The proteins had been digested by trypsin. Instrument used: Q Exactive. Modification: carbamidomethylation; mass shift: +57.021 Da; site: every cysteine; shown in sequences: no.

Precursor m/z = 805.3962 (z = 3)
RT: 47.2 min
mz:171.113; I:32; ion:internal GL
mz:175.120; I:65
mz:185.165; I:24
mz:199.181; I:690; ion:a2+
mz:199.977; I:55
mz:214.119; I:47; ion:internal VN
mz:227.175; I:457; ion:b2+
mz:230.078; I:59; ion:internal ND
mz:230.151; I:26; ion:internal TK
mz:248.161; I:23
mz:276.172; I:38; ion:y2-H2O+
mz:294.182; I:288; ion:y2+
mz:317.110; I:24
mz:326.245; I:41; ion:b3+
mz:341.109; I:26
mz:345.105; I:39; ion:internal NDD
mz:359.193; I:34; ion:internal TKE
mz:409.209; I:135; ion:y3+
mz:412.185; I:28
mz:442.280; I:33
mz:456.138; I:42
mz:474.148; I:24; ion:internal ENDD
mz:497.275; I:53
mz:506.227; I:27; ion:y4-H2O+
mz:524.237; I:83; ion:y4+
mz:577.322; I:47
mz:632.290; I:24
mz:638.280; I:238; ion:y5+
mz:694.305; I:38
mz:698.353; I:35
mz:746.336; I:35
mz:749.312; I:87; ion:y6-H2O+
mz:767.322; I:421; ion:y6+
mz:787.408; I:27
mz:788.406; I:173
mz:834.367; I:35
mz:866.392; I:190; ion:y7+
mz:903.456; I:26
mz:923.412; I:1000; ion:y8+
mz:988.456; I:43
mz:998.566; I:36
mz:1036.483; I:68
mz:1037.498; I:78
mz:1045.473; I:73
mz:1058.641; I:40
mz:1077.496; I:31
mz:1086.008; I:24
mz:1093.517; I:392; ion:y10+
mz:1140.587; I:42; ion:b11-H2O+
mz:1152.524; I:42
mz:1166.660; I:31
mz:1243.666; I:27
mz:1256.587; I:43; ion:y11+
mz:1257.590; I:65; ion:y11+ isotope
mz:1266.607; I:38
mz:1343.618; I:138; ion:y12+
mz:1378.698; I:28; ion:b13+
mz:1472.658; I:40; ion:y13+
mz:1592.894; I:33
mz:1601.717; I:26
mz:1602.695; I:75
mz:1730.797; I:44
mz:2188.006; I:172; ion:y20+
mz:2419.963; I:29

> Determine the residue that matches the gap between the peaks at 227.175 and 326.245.
The residue mass of valine (V) is 99.068, which matches the gap of 99.070.

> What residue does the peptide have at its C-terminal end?
The residue is lysine (K).

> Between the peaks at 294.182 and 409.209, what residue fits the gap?
The gap is 115.027, which matches aspartate (D), residue mass 115.027.

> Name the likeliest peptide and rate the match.
IIVNSGTKEESYGLGVENDDFK
How sure: 99%